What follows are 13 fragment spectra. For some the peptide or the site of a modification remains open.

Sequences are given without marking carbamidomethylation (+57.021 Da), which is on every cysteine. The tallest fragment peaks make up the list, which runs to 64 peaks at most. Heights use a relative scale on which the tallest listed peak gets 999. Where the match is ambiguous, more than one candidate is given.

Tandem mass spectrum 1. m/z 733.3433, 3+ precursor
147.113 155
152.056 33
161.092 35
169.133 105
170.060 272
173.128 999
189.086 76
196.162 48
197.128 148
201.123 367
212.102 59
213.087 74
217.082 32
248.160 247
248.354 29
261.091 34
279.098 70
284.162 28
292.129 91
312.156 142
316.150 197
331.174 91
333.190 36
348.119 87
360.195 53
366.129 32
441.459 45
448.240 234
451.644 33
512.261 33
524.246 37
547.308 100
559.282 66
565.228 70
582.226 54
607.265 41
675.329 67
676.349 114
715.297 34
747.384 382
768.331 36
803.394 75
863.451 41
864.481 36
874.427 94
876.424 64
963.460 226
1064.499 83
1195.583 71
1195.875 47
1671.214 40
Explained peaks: y1 = 147.11, y2 = 248.16, y4 = 448.24, y5 = 547.31, y6 = 676.35, y7 = 747.38, y8 = 876.42, y9 = 963.46, y10 = 1064.50, b2 = 201.12, b3 = 316.15, b6 = 675.33, b7 = 803.39, b8 = 874.43, y10-NH3++ = 524.25, a2 = 173.13, int TS-CO = 161.09, int PV-CO = 169.13, int TS = 189.09, int PV = 197.13, int DP = 213.09, int SE = 217.08, int ME = 261.09, int YQ = 292.13, int DPV = 312.16, int PVYQA = 559.28
Putative IDs: {"SIDPVYQAMETSEAEVAETK": 0.99}
Share of listed intensity explained: 75%; Cleavages seen: 14 of 19; Source protein: E3 ubiquitin-protein ligase RBBP6 (rbpl-1, O62235)

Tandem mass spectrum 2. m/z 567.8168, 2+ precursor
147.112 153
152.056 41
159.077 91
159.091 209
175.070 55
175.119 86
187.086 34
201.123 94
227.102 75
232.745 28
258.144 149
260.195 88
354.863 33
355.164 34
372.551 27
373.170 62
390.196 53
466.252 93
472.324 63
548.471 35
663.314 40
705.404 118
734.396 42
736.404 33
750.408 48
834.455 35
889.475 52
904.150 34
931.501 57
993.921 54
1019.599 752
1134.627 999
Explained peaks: y1 = 175.12, y4 = 472.32, y6 = 750.41, y8 = 1019.60, b5 = 663.31, b7 = 889.48, a2 = 201.12, precursor = 1134.63
Putative IDs: {"DIRYDLLAR": 0.98}
Share of listed intensity explained: 57%; Cleavages seen: 5 of 8; Source protein: 26S proteasome regulatory subunit 7 (rpt-1, Q18787)

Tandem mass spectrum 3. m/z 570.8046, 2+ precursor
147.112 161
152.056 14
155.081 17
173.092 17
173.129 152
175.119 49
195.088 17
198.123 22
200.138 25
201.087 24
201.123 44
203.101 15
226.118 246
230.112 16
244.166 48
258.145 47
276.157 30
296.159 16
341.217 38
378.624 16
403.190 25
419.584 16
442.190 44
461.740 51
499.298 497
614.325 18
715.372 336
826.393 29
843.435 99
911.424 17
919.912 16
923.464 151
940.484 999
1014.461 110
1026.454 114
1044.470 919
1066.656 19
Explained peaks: y1 = 175.12, y4 = 499.30, y5 = 614.33, y6 = 715.37, y7 = 843.44, y8 = 940.48, b2 = 201.12, y8-NH3 = 923.46, y8-H2O++ = 461.74, a2 = 173.13, int PQ-CO = 198.12, int PQ = 226.12, int QT = 230.11, int PQTD = 442.19
Putative IDs: {"VTPQTDPNLR": 0.99}
Share of listed intensity explained: 61%; Cleavages seen: 6 of 9; Source protein: Kettin homolog (ketn-1, V6CLP5)

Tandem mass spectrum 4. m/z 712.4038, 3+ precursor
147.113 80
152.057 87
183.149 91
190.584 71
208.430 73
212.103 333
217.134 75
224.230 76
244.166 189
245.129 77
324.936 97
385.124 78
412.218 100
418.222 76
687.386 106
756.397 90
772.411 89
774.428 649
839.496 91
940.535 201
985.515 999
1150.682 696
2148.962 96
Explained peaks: y1 = 147.11, y2 = 244.17, y8 = 839.50, y9 = 940.54, y11 = 1150.68, b6 = 687.39, b7 = 774.43, b9 = 985.52, int PN = 212.10
Putative IDs: {"RLGVFNSPNPLTNPLLSAPK": 0.90}
Share of listed intensity explained: 74%; Cleavages seen: 7 of 19; Source protein: DUF1525 domain-containing protein (d1054.10, Q18943)

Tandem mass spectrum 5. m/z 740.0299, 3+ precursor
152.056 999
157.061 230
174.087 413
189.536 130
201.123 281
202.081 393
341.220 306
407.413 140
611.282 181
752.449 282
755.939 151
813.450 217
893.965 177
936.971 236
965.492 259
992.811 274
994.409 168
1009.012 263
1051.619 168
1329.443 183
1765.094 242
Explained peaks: y3 = 341.22, y7 = 752.45, y10 = 1051.62, y15++ = 755.94, y16++ = 813.45, y18++ = 936.97, y19++ = 965.49, y20++ = 1009.01, b2 = 202.08, a2 = 174.09, int TV = 201.12
Putative IDs: {"NSSGSCDSTATVTVVGRPTPPK": 0.90}
Share of listed intensity explained: 52%; Cleavages seen: 8 of 21; Source protein: Twitchin (unc-22, Q23551)

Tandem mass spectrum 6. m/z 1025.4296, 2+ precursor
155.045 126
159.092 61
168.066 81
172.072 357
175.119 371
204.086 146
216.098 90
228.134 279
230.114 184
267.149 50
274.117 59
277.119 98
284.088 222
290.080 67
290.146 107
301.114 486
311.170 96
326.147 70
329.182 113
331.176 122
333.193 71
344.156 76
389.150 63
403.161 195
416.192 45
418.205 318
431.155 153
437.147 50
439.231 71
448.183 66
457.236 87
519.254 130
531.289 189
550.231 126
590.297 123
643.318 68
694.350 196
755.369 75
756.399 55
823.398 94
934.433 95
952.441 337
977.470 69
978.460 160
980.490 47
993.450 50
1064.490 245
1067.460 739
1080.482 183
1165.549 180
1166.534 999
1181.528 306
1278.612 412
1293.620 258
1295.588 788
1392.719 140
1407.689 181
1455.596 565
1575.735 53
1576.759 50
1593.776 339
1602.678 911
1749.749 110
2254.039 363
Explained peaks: y1 = 175.12, y2 = 290.15, y3 = 418.21, y4 = 531.29, y5 = 694.35, y6 = 823.40, y7 = 952.44, y8 = 1067.46, y9 = 1166.53, y10 = 1295.59, y11 = 1455.60, y12 = 1602.68, y13 = 1749.75, b2 = 172.07, b3 = 301.11, b4 = 448.18, y7-H2O = 934.43, b2-NH3 = 155.05, b3-NH3 = 284.09, b4-NH3 = 431.16, int EF = 277.12, int CE = 290.08, int CEV = 389.15, int FCE = 437.15
Putative IDs: {"GNEFFCEVDEEYIQDR": 0.99}
Share of listed intensity explained: 58%; Cleavages seen: 14 of 15; Source protein: Casein kinase II subunit beta (kin-10, P28548)

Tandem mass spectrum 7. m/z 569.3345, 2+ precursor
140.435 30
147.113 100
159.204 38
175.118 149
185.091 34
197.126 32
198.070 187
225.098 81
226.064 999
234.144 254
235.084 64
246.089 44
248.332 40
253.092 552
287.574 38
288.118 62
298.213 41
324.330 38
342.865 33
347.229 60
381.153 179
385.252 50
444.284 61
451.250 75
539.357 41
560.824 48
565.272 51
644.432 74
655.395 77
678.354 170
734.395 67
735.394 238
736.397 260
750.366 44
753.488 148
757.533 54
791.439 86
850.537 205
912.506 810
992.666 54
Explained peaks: y1 = 147.11, y2 = 234.14, y3 = 347.23, y6 = 644.43, b2 = 253.09, b3 = 381.15, b5 = 565.27, b6 = 678.35, b7 = 791.44, b2-H2O = 235.08, a2 = 225.10, precursor-NH3++ = 560.82, int LAL = 298.21
Putative IDs: {"DHQLALLLSK": 0.99}
Share of listed intensity explained: 31%; Cleavages seen: 8 of 9; Source protein: Daf-12-interacting protein 1 (din-1, G5EGK6)

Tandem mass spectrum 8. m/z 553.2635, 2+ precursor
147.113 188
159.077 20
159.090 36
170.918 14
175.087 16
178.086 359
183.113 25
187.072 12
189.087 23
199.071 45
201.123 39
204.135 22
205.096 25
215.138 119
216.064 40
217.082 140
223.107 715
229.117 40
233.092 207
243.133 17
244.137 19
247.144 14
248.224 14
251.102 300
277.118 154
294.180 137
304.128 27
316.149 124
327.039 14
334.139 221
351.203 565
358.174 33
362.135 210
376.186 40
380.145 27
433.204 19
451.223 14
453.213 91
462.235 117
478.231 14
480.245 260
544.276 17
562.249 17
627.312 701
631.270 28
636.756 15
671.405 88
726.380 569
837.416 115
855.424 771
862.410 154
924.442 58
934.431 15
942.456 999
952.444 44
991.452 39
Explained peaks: y1 = 147.11, y2 = 294.18, y3 = 351.20, y4 = 480.25, y5 = 627.31, y6 = 726.38, y7 = 855.42, y8 = 942.46, b2 = 251.10, b3 = 380.15, y4-H2O = 462.24, y7-H2O = 837.42, y8-H2O = 924.44, b2-H2O = 233.09, b3-H2O = 362.14, a2 = 223.11, int EG-CO = 159.08, int EG = 187.07, int SE-CO = 189.09, int SE-H2O = 199.07, int EV-CO = 201.12, int GF = 205.10, int SE = 217.08, int EV = 229.12, int VF = 247.14, int FE = 277.12, int SEV = 316.15, int FEG = 334.14, int EVF-H2O = 358.17, int EVF = 376.19, int VFEG = 433.20
Putative IDs: {"YSEVFEGFK": 0.99}
Share of listed intensity explained: 85%; Cleavages seen: 8 of 8; Source protein: Casein kinase II subunit alpha (kin-3, P18334)

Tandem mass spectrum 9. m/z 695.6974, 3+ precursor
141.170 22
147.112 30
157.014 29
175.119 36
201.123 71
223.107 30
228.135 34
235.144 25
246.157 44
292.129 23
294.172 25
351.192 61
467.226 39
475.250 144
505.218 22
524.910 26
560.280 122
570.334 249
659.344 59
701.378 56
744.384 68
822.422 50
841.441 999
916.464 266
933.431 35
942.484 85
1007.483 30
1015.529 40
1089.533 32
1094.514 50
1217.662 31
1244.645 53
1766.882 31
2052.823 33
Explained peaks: y1 = 147.11, y5 = 475.25, y8 = 744.38, y9 = 841.44, y10 = 942.48, b5 = 570.33, b6 = 701.38, b6++ = 351.19, b8 = 916.46, b9 = 1015.53, b11 = 1244.65, int QV = 228.14
Putative IDs: {"RTQAIMSQVQTPPTAPGSSK": 0.90}
Share of listed intensity explained: 71%; Cleavages seen: 9 of 19; Source protein: AT-rich interactive domain-containing protein arid-1 (arid-1, A0A0K3AXH1)

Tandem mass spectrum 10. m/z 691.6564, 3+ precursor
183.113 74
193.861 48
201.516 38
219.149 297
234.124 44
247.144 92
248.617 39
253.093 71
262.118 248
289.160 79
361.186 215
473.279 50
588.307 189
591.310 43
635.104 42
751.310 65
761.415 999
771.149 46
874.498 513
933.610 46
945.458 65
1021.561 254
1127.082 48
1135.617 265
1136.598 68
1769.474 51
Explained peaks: y3 = 289.16, y5 = 473.28, y6 = 588.31, y9 = 945.46, b2 = 253.09, b6 = 751.31
Putative IDs: {"DHQPCIVFMDEIDAIGGR": 0.90}
Share of listed intensity explained: 13%; Cleavages seen: 6 of 17; Source protein: Probable 26S proteasome regulatory subunit 10B (rpt-4, O17071)

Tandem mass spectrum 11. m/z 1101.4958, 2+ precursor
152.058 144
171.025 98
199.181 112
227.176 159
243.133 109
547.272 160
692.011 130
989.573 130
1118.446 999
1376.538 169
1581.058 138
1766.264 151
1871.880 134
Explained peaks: y5 = 547.27, y10 = 1118.45, y12 = 1376.54, b2 = 227.18, a2 = 199.18, int LE = 243.13
Putative IDs: {"IILEEDIEEPDEDDSPTDK": 0.60}

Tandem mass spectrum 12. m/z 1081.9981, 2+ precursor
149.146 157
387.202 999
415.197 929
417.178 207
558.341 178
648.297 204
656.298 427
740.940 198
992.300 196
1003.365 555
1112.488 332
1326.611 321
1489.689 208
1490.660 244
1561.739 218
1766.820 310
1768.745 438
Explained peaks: y5 = 648.30, y9 = 1112.49, y11 = 1326.61, y12 = 1489.69, b4 = 415.20, b7-H2O = 656.30, a4 = 387.20
Putative IDs: {"[Gln->pyro-Glu]-QFGVSTAYTLESTFCGFHK": 0.90}
Share of listed intensity explained: 56%; Cleavages seen: 5 of 18; Source protein: Cytosolic carboxypeptidase 1 (ccpp-1, O76373)

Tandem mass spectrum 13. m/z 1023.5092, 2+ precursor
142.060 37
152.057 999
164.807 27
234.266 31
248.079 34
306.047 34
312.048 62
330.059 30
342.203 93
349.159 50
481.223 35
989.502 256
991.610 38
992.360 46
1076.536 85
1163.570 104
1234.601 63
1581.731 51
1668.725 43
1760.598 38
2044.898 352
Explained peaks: y9 = 989.50, y10 = 1076.54, y11 = 1163.57, y12 = 1234.60, b3 = 342.20
Putative IDs: {"LIDLENNASSPNTLNSSTR": 0.90}
Share of listed intensity explained: 24%; Cleavages seen: 5 of 18; Source protein: PUM-HD domain-containing protein (puf-11, Q8IU00)

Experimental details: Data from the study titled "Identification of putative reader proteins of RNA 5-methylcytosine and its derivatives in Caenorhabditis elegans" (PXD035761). The analysed material came from Caenorhabditis elegans. Proteins were cut into peptides with trypsin. Run on Q Exactive. Fragments with a clear isotope pattern were recalculated as singly charged ions.